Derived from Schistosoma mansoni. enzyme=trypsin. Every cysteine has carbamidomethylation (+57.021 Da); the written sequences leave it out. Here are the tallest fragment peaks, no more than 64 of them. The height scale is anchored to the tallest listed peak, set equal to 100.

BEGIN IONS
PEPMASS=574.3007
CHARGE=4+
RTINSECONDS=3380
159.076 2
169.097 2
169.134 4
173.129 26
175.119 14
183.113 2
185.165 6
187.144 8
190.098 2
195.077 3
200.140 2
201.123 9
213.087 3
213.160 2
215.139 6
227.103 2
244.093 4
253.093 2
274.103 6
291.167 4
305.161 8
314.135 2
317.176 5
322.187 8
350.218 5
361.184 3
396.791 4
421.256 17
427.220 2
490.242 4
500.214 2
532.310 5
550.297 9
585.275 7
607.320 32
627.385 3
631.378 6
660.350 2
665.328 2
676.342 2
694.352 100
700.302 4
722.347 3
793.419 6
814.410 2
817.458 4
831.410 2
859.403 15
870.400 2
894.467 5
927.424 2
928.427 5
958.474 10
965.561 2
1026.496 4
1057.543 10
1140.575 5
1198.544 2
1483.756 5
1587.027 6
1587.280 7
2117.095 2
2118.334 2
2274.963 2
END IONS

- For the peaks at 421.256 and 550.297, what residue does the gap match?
  The separation is 129.041, consistent with glutamate (E) at residue mass 129.043.

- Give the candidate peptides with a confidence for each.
  VLHDAEGHVVTLETVSGEVFR
Confidence in the match: very strong
Runners-up: none in contention

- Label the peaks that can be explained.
  175.119	y1 +R
322.187	y2 +F
421.256	y3 +V
550.297	y4 +E
607.320	y5 +G
694.352	y6 +S
793.419	y7 +V
894.467	y8 +T
213.160	b2 +VL
350.218	b3 +H
665.328	b6 +DAE
722.347	b7 +G
859.403	b8 +H
958.474	b9 +V
1057.543	b10 +V
305.161	y2-NH3
676.342	y6-H2O
660.350	y12-NH3++
1140.575	b11-H2O
1483.756	b14-H2O
185.165	a2
831.410	a8
173.129	int. VT-CO
183.113	int. VT-H2O
187.144	int. TL-CO
201.123	int. VT
215.139	int. TL
253.093	int. HD
274.103	int. SGE

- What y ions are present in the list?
  y1, y2, y3, y4, y5, y6, y7 and y8.